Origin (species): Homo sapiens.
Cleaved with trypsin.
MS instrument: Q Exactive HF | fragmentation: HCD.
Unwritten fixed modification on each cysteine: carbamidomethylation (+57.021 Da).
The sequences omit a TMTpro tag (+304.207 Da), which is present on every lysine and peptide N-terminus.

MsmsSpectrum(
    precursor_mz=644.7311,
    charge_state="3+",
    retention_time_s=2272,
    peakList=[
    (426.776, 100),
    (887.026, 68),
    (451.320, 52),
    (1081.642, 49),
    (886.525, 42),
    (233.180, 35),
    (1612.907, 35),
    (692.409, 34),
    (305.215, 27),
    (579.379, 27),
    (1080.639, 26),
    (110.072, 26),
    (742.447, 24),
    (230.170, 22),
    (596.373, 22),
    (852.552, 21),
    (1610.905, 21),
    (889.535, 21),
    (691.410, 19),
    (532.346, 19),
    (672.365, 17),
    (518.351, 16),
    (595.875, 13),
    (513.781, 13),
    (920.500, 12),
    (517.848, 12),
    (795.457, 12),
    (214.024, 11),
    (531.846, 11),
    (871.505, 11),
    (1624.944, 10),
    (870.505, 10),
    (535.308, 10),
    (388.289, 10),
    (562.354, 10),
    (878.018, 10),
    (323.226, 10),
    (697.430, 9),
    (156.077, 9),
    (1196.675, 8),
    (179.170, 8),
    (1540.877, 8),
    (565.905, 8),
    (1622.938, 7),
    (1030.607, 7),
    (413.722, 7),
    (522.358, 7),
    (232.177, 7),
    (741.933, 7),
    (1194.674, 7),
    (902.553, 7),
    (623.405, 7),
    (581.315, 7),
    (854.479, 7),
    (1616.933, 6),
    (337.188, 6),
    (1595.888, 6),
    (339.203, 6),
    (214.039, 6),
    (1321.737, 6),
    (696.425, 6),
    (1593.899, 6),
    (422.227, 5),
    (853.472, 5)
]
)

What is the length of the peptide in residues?
The peptide is 8 residues long.

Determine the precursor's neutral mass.
Subtract 1.00728 from the m/z and multiply the result by 3: 1931.171 Da.

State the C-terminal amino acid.
K, that is, lysine.

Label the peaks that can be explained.
y1 +K	451.320
y2 +Q	579.379
y3 +Y	742.447
y4 +Q	870.505
y6 +PL	1080.639
b2 +KD	852.552
b2 2+	426.776
b4 2+ +PL	531.846
b5 2+ +Q	595.875
y2-NH3	562.354
y4-NH3	853.472
internal PLQ	339.203
whole tag	305.215
y4 iso1	871.505

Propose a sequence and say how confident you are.
1. KDPLQYQK - near certain

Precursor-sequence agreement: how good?
Using the theoretical m/z of 644.7293, one obtains an error of +2.7 ppm.

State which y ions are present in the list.
y1, y2, y3, y4 and y6.

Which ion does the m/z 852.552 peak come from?
m/z 852.552 corresponds to b2, i.e. the first 2 residues (KD), charge 1+.